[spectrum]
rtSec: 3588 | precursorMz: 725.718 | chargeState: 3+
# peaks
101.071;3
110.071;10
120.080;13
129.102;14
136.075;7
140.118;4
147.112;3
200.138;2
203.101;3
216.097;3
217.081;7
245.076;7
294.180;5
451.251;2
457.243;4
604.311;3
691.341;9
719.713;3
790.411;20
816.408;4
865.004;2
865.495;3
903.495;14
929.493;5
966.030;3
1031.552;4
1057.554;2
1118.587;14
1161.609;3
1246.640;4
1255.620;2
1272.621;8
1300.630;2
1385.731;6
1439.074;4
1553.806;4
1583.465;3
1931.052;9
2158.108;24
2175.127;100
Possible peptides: {"DESDKKIIQSQIVSFYFK": "confident"}
Monoisotopic mass: 2174.1259 Da
Cleavages seen: 13 of 17
Stretches of unproven order: D1-E2, S3-D4, K5-I7
What each peak is: [(2175.127, "precursor"), (790.411, "y6"), (903.495, "y7"), (1118.587, "y9"), (129.102, "y1-H2O"), (120.080, "immonium F"), (1931.052, "y16"), (691.341, "y5"), (136.075, "immonium Y"), (217.081, "a2"), (245.076, "b2"), (1385.731, "b12"), (929.493, "b8"), (294.180, "y2"), (1031.552, "y8"), (816.408, "b7"), (1246.640, "y10"), (1553.806, "b14-H2O"), (457.243, "y3"), (101.071, "immonium Q"), (147.112, "y1"), (604.311, "y4"), (216.097, "int. QS"), (719.713, "precursor-H2O(3+)"), (966.030, "y16(2+)"), (1057.554, "b9"), (865.004, "y14(2+)"), (1255.620, "b11-NH3")]

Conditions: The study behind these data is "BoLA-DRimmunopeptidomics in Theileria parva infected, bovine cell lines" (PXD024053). Material from Bos taurus was analysed. Which protease was used? None; the peptides were measured undigested.